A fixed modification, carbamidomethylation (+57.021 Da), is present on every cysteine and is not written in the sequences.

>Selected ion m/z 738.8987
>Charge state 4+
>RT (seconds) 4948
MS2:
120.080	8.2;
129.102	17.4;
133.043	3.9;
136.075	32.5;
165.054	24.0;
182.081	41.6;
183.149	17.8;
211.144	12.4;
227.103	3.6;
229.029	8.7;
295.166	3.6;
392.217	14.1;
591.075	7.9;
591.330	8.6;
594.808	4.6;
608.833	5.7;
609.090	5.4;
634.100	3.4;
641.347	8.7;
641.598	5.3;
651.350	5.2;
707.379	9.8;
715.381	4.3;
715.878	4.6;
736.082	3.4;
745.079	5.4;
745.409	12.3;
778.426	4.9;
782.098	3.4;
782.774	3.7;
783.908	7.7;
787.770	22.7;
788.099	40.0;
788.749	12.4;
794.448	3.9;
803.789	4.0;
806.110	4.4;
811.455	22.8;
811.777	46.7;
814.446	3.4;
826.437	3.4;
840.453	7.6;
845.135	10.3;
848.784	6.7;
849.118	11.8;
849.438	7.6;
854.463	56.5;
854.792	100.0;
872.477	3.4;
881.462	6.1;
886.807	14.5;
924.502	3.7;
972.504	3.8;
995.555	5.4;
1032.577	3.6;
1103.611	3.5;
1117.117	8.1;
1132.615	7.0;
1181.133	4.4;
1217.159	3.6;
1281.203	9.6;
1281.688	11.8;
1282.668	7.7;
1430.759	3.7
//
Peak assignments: 854.792 b22(3+) 13C | 854.463 b22(3+) | 182.081 y1 | 788.099 b20(3+) 13C | 136.075 Y immonium | 811.455 b21(3+) | 787.770 b20(3+) | 886.807 b23(3+) | 392.217 y3 | 745.409 b19(3+) 13C | 707.379 b18(3+) | 1281.203 b22(2+) | 1117.117 b19(2+) | 1282.668 y22-NH3(2+) | 783.908 b13(2+) | 840.453 b14(2+) | 745.079 b19(3+) | 651.350 b11(2+) | 715.878 b12(2+) 13C | 594.808 b10(2+) | 1181.133 b20(2+) | 715.381 b12(2+) | 133.043 C(cam) immonium | 924.502 b24(3+) | 295.166 y2 | 826.437 y14(2+) | 814.446 b7
ID: KRSIEEACLTLQHLNRLGIQAEPLY (prob. 99%)
Species: Homo sapiens
Precursor neutral mass: 2951.566 Da

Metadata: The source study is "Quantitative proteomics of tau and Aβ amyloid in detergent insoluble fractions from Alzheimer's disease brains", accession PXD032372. The sample comes from Homo sapiens. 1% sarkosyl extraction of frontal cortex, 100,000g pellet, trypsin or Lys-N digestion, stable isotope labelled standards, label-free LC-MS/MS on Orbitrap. Recorded for this sample: material: frontal cortex; clinical group: Alzheimer's disease. Proteins were cut into peptides with Lys-N. Note that the data were acquired on Orbitrap Eclipse with HCD fragmentation.